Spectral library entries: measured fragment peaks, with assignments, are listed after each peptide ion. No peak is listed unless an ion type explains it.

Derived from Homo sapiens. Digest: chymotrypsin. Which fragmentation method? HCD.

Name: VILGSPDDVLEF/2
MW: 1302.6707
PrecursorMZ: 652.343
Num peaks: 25
120.081 487 immonium F
166.087 853 y1
185.165 451 a2
213.160 393 b2
215.140 111 internal-LE-28
243.135 305 internal-LE
277.119 999 y2-18
295.130 126 y2
326.245 57 b3
328.115 196 internal-PDD
415.147 43 internal-SPDD
427.184 196 internal-PDDV
442.304 47 a5
452.288 46 b5-18
470.299 114 b5
540.268 150 internal-PDDVL
669.311 129 internal-PDDVLE
779.396 142 b8-18
797.406 477 b8
834.390 57 y7
868.480 66 a9
878.464 263 b9-18
896.475 478 b9
991.548 66 b10-18
1009.560 100 b10
Confidence: confident, 99%